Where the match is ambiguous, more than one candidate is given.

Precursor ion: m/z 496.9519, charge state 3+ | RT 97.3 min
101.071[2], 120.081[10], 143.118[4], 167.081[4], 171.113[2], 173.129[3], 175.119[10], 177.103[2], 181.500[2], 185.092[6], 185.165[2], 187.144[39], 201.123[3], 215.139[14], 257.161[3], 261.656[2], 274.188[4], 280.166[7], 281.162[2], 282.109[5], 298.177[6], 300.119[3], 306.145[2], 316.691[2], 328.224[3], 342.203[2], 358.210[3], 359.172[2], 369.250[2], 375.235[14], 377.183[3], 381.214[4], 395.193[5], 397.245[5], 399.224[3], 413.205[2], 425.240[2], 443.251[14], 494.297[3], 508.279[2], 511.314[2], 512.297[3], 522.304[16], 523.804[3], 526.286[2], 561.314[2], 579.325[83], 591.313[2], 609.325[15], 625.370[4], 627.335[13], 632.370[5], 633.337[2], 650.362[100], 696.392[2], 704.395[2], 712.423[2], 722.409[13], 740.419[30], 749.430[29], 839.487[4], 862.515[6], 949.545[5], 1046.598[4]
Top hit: TLLDPSLVAGFTVR [secure]
Formula: C68H113N17O20
Monoisotopic mass: 1487.8348 Da
Precursor error: -0.6 ppm
Explained intensity: 91%
Cleavages seen: 12 of 13
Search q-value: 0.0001
Observed mass: 1487.834 Da
Order taken from the database: T1-L2
Fragment ions: 120.081: imm(F), 143.118: internal VA-28, 167.081: internal PS-18, 171.113: internal VA, 173.129: internal SL-28, 175.119: y1, 185.092: internal PS, 187.144: a2, 201.123: internal SL, 215.139: b2, 257.161: y2-17, 261.656: y4^2, 274.188: y2, 280.166: internal PSL-18, 281.162: y5-18^2, 282.109: internal DPS-18, 298.177: internal PSL, 300.119: internal DPS, 306.145: internal GFT, 328.224: b3, 342.203: internal LLD, 358.210: y3-17, 375.235: y3, 377.183: internal AGFT, 397.245: internal PSLV, 413.205: internal LDPS, 425.240: b4-18, 443.251: b4, 522.304: y4, 523.804: y10^2, 561.314: y5-18, 579.325: y5, 609.325: b6-18, 627.335: b6, 633.337: y6-17, 650.362: y6, 712.423: a7, 722.409: b7-18, 740.419: b7, 749.430: y7, 839.487: b8, 862.515: y8, 949.545: y9, 1046.598: y10

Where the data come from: Sample species: Lathyrus oleraceus. Experimental condition: material: chloroplast membrane fraction; extract: sucrose gradient membrane fraction, in-gel tryptic digest. enzyme=trypsin. Spectra were acquired on Orbitrap Eclipse.